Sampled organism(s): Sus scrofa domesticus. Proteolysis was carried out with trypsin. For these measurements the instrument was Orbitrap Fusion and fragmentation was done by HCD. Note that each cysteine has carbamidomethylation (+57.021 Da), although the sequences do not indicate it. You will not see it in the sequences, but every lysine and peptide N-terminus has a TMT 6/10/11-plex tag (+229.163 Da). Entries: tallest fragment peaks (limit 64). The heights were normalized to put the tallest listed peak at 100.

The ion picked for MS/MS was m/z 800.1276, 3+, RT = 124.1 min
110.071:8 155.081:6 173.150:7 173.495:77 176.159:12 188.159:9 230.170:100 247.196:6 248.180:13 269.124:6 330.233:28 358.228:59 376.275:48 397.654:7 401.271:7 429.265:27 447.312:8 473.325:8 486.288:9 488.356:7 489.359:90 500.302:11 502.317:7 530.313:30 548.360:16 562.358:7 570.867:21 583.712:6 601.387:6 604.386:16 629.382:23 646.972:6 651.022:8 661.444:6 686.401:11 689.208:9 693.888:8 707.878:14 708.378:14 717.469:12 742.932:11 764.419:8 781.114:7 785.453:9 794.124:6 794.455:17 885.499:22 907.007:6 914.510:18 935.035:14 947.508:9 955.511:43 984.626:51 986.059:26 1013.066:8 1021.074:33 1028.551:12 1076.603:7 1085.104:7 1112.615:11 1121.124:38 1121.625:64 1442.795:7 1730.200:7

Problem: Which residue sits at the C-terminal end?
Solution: Lysine (K).

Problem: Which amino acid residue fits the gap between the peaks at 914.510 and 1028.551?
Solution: Observed difference: 114.041. Matching residue: asparagine (N). Residue mass: 114.043.

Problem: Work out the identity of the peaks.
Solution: 230.170 whole tag, 489.359 y2+, 358.228 b1+, 984.626 y7+, 376.275 y1+, 955.511 b16++, 1021.074 y17++, 530.313 b3+, 330.233 a1+, 429.265 b2+, 629.382 b4+, 885.499 y14++, 570.867 y8++, 914.510 b7+, 794.455 precursor-NH3+++, 604.386 y3+, 935.035 y15++, 708.378 b11++ 13C, 707.878 b11++, 717.469 y4+, 1028.551 b8+, 742.932 y11++, 686.401 b5+, 562.358 y8-NH3++, 502.317 a3+, 401.271 a2+, 155.081 int PG, 601.387 a4+, 794.124 precursor-H2O+++

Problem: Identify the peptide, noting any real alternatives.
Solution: {"QATVGDINTERPGILDLK": 0.99}

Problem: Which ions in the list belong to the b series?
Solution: b1, b2, b3, b4, b5, b7, b8, b11 and b16.

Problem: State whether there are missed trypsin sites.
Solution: No missed sites.

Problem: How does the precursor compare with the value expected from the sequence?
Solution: Error in ppm: -1.0 (calculated m/z 800.1284).

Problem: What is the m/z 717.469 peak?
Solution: At m/z 717.469 the ion is y4+, which denotes the last 4 residues (LDLK), charge 1+.